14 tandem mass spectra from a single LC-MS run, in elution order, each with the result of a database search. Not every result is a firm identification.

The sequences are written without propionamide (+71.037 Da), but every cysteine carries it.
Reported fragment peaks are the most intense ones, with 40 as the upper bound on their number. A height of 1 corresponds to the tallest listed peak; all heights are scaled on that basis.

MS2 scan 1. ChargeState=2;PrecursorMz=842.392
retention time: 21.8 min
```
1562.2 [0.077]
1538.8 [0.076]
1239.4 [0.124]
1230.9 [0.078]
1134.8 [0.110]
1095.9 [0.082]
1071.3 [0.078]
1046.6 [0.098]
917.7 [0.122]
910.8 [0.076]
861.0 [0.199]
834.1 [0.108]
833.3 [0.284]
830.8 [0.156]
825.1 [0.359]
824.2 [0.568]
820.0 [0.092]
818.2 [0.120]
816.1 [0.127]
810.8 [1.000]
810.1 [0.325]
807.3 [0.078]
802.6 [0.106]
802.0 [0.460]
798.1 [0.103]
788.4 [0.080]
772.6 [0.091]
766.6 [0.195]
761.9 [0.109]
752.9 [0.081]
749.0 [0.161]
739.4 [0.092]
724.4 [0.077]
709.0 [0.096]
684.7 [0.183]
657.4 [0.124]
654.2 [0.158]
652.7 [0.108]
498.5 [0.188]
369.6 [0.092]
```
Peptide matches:
* STTNM(ox)SEEDIDKAVK	strong, 90%
Fragment assignments: y_13-H2O++ or a_7 = 739.4 | y_7 = 788.4 | prec-H2O++ = 833.3 | y_8 = 917.7 | y_9 = 1046.6 | b_11 = 1239.4

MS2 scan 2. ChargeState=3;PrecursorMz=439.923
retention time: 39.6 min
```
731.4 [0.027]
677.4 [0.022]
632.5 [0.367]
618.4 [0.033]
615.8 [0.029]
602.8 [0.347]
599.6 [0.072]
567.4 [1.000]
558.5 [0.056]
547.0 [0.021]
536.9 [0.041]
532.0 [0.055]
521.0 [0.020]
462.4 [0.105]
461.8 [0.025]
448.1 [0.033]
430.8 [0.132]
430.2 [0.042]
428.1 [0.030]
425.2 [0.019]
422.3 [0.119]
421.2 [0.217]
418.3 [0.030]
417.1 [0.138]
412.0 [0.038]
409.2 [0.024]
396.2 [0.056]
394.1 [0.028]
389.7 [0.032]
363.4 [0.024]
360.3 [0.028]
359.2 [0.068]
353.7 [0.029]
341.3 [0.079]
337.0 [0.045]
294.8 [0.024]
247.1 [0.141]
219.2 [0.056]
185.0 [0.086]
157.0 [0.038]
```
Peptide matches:
* LAANIEQGKVFK	very strong, 99%
Fragment assignments: b_2 = 185.0 | y_6++ = 353.7 | y_9++ = 532.0 | y_10++ = 567.4 | y_11++ = 602.8

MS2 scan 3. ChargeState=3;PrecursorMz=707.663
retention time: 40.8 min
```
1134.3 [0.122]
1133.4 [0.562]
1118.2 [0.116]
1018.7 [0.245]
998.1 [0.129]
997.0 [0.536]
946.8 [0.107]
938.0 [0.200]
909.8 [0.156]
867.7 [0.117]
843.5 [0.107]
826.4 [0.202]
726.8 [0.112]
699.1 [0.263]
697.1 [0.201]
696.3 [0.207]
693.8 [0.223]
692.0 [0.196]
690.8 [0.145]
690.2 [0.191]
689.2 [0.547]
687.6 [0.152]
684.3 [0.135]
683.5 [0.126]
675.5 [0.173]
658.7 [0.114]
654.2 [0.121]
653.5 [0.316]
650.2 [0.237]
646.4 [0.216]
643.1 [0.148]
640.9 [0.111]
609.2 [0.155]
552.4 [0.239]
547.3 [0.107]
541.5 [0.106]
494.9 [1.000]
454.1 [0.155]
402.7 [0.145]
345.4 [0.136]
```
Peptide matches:
* KDNLTEDSDDPSDVLCRK	strong, 90%
Fragment assignments: y_5++ = 345.4 | y_6++ = 402.7 | b_4-NH3 = 454.1 | y_8++ = 494.9 | y_9++ = 552.4 | b_12-H2O++ = 650.2 | y_11++ = 653.5 | b_6-NH3 = 684.3 | y_5 = 689.2 | y_5 M+1 = 690.2 | b_16++ = 909.8 | y_17++ = 997.0 | b_10 = 1133.4 | b_10 M+1 = 1134.3

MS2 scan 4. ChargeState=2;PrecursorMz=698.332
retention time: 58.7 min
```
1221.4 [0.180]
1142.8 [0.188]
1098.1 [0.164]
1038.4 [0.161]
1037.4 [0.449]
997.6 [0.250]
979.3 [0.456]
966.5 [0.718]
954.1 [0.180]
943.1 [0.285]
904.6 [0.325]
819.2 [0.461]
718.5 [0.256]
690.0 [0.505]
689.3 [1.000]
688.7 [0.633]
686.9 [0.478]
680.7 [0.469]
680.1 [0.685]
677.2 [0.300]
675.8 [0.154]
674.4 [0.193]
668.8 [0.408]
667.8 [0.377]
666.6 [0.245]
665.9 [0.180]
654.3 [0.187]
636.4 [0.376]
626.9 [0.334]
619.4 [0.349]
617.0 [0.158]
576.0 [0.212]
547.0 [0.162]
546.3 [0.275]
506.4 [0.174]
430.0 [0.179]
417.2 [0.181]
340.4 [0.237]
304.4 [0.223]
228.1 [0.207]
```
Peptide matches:
* ASSLAM(ox)CVELER	very strong, 99%
Fragment assignments: b_3-H2O = 228.1 | y_2 = 304.4 | y_3 = 417.2 | b_5 = 430.0 | y_4 = 546.3 | y_9++ = 576.0 | y_10++ = 619.4 | prec-H2O++ = 689.3 | y_6 = 819.2 | y_7 = 966.5 | b_9 = 979.3 | y_8 = 1037.4 | y_8 M+1 = 1038.4 | b_11 = 1221.4

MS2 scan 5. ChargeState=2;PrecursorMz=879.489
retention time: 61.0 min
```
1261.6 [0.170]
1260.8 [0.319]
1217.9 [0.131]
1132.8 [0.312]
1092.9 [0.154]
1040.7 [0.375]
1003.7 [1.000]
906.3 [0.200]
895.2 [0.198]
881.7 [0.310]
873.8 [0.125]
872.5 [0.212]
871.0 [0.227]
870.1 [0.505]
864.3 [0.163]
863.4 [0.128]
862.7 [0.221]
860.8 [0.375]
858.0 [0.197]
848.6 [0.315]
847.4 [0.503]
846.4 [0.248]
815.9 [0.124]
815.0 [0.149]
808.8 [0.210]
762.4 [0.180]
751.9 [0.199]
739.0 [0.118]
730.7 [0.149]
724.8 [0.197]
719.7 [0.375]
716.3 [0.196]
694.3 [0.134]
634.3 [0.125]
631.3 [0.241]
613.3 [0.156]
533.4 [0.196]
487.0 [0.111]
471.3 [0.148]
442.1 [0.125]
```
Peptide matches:
* IVDVAKEANVSVATVSR	strong, 90%
Fragment assignments: y_5 = 533.4 | y_14++ = 716.3 | y_7 = 719.7 | prec-H2O++ = 870.1 | y_10 = 1003.7 | y_11 = 1132.8 | y_12 = 1260.8 | y_12 M+1 = 1261.6

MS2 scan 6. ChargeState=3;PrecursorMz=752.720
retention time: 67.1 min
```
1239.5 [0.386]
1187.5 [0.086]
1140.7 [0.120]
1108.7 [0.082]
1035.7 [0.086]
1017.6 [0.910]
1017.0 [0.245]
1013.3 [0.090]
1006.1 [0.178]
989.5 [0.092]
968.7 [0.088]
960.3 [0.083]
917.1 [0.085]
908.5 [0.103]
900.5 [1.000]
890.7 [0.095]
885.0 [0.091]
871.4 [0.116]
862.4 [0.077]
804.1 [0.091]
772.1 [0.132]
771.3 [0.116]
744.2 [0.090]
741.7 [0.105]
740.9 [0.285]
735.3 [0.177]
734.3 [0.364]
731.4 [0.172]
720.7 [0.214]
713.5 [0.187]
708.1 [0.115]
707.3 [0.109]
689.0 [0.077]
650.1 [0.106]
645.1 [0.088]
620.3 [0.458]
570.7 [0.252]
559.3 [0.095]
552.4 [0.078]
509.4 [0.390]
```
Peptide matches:
* ALADLKDGATIAVPNDTTNEAR	weak, 60%
Fragment assignments: y_9++ = 509.4 | b_13++ = 620.3 | b_20++ = 1006.1 | y_9 = 1017.6 | b_12 = 1140.7 | y_11 = 1187.5 | b_13 = 1239.5

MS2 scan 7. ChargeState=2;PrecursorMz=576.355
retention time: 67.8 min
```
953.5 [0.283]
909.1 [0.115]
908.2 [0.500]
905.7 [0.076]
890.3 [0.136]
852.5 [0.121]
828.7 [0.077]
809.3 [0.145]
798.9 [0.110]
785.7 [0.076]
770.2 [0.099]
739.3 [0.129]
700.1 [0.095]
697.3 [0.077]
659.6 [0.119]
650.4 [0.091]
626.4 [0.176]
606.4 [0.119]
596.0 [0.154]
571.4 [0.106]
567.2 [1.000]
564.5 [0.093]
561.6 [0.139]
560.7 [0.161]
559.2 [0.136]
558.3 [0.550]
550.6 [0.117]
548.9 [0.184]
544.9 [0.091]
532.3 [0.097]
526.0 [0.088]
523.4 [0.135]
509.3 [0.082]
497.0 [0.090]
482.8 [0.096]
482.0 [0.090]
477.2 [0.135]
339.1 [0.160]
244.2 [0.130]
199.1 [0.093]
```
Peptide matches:
* VVTIIDPAVPK	very strong, 99%
Fragment assignments: b_2 = 199.1 | y_2 = 244.2 | y_9++ = 477.2 | prec-H2O++ = 567.2 | y_6 = 626.4 | y_7 = 739.3 | b_8 = 809.3 | y_8 = 852.5 | b_9-H2O = 890.3 | b_9 = 908.2 | b_9 M+1 = 909.1 | y_9 = 953.5

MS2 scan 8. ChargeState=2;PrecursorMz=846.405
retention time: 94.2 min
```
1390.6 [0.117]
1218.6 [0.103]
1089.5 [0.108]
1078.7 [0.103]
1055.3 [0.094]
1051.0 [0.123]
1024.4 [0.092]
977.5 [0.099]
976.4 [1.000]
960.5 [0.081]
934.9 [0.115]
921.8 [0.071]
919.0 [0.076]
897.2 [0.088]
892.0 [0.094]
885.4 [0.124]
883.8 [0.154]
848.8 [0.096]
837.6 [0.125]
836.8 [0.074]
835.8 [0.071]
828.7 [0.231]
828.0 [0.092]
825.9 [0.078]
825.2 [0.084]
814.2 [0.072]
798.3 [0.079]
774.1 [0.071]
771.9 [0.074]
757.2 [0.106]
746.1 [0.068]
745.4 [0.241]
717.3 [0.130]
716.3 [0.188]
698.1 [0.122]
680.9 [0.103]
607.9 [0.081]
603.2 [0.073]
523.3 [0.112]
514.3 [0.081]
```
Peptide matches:
* TTVGDELPNLEGGMMK	strong, 90%
Fragment assignments: y_5 = 523.3 | b_6 = 603.2 | b_7 = 716.3 | y_14++ = 745.4 | prec-H2O++ = 837.6 | y_9 = 976.4 | y_9 M+1 = 977.5 | y_10 = 1089.5 | y_11 = 1218.6 | y_13 = 1390.6

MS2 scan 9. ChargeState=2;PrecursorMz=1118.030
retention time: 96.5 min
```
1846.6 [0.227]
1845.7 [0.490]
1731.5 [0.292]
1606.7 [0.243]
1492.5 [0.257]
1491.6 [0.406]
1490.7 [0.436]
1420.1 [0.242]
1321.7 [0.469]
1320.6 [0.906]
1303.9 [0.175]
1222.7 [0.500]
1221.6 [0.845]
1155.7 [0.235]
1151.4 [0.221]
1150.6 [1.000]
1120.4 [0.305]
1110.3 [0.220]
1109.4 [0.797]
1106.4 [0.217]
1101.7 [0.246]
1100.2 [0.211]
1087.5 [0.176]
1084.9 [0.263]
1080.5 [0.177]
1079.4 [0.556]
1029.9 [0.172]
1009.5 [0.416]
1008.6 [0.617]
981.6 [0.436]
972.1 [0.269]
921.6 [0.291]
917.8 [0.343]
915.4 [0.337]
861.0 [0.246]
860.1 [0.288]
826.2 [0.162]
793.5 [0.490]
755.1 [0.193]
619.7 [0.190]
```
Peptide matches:
* AAMGADLDAVVAAASKCNDNTR	very strong, 99%
Fragment assignments: y_6 = 793.5 | y_16++ = 860.1 | b_10 = 915.4 | y_17++ = 917.8 | y_7 = 921.6 | y_19++ = 981.6 | y_8 = 1008.6 | y_8 M+1 = 1009.5 | y_9 = 1079.4 | y_9 M+1 = 1080.5 | prec-H2O++ = 1109.4 | y_10 = 1150.6 | y_10 M+1 = 1151.4 | y_11 = 1221.6 | y_11 M+1 = 1222.7 | y_12 = 1320.6 | y_12 M+1 = 1321.7 | y_14 = 1490.7 | y_14 M+1 = 1491.6 | b_19 = 1845.7 | b_19 M+1 = 1846.6

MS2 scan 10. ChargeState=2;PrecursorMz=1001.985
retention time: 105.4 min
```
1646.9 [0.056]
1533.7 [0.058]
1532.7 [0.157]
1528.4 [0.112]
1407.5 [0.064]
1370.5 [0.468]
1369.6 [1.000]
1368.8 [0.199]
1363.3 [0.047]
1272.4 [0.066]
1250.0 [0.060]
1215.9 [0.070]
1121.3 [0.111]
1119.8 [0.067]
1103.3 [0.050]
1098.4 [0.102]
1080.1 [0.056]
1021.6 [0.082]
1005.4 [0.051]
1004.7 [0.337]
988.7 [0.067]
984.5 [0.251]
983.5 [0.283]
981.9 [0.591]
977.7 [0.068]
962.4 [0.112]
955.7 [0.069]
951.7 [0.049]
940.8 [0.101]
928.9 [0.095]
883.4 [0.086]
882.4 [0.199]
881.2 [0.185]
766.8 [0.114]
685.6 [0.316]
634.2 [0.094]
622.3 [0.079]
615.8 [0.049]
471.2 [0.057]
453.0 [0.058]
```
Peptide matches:
* ELLDYPCDTPYFTQVK	very strong, 99%
Fragment assignments: b_4-H2O = 453.0 | b_4 = 471.2 | y_5 = 622.3 | b_5 = 634.2 | y_11++ = 685.6 | y_12++ = 766.8 | y_14++ = 881.2 | y_7 = 882.4 | y_7 M+1 = 883.4 | y_8 = 983.5 | y_9 = 1098.4 | b_9-H2O = 1103.3 | b_9 = 1121.3 | y_10 = 1272.4 | b_11-H2O = 1363.3 | y_11 = 1369.6 | y_11 M+1 = 1370.5 | b_12 = 1528.4 | y_12 = 1532.7 | y_12 M+1 = 1533.7

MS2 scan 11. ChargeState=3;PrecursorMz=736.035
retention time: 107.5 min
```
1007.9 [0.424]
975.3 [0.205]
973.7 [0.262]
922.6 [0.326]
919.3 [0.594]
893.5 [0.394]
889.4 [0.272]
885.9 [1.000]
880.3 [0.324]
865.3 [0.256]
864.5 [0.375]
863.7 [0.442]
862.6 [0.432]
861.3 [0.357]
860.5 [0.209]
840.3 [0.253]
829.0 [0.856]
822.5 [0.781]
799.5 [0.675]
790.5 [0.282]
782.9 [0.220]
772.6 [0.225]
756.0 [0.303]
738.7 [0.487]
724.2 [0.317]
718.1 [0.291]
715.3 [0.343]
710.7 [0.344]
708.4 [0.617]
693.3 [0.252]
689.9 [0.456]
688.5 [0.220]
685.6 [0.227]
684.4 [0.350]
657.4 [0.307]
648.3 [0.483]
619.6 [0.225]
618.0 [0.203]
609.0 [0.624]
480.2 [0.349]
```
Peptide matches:
* EIATLKM(ox)PDLNAANVESAM(ox)R	strong, 90%
Fragment assignments: y_4 = 480.2 | b_12++ = 657.4 | y_6 = 708.4 | b_15-H2O++ = 790.5 | b_15++ = 799.5 | y_7 = 822.5 | y_15++ = 840.3 | y_8 = 893.5 | y_18-H2O++ = 973.7

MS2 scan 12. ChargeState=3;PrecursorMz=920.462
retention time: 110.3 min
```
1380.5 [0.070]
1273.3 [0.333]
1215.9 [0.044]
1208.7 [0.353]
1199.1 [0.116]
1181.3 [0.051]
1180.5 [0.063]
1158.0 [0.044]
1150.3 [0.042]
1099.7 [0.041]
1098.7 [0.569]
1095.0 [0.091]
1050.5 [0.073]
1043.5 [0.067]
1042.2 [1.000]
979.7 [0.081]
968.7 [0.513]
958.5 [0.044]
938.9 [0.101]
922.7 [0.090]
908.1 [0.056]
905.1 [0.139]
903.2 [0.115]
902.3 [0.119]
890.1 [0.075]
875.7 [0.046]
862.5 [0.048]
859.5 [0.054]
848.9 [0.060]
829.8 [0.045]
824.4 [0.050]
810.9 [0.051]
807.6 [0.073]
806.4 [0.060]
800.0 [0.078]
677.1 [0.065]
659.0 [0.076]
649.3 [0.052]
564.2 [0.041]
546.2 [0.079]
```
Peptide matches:
* TLEGYLFPDTYEIEPGSTASDVVKK	strong, 90%
Fragment assignments: b_5-H2O = 546.2 | b_5 = 564.2 | b_7 = 824.4 | y_16++ = 862.5 | y_18++ = 968.7 | y_19++ = 1042.2 | y_20++ = 1098.7 | y_22++ = 1208.7 | y_23++ = 1273.3

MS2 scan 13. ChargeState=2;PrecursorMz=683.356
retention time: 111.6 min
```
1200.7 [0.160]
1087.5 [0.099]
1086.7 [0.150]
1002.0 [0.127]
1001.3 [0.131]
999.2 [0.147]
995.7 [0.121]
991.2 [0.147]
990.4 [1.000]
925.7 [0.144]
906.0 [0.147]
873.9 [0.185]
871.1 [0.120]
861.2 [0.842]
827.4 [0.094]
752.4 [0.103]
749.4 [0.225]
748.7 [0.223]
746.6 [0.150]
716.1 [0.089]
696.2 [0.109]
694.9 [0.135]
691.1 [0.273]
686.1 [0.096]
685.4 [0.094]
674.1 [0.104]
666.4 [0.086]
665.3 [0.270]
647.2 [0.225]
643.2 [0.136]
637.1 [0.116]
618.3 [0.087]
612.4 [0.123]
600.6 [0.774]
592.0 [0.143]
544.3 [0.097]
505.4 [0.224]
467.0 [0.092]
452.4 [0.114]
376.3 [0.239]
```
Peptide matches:
* KDGNYGLIEPIF	strong, 90%
Fragment assignments: y_3 = 376.3 | y_4 = 505.4 | y_5 or b_6-NH3 = 618.3 | b_8 = 861.2 | b_9 = 990.4 | b_11 = 1200.7

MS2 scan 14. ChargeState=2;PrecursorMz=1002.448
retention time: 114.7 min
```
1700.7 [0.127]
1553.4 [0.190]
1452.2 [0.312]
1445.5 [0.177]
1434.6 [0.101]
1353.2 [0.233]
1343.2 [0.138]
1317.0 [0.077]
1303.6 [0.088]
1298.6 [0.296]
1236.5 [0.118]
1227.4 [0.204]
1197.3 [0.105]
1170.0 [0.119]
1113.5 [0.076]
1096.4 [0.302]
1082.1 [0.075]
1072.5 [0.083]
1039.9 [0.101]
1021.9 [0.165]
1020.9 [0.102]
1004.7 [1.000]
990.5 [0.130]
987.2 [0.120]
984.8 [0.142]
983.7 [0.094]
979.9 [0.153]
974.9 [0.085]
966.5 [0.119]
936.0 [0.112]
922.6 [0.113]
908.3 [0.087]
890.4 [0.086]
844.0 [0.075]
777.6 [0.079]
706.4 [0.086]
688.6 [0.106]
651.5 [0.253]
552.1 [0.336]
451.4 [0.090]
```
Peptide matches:
* GGDDTLFAMCDGVVTFER	very strong, 99%
Fragment assignments: y_4 = 552.1 | b_7 = 706.4 | b_9-H2O = 890.4 | b_9 = 908.3 | b_10 = 1082.1 | y_9 = 1096.4 | b_11 = 1197.3 | y_10 = 1227.4 | b_12-H2O = 1236.5 | y_11 = 1298.6 | b_13 = 1353.2 | b_14-H2O = 1434.6 | y_12 = 1445.5 | b_14 = 1452.2 | b_15 = 1553.4 | b_16 = 1700.7

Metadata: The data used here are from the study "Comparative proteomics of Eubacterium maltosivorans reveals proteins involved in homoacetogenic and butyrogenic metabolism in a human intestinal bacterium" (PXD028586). Biological source: Eubacterium maltosivorans. Proteolysis: trypsin. Acquisition details: instrument LTQ Orbitrap, fragmentation CID. Fragments were measured at unit resolution, so match them within 0.5 m/z.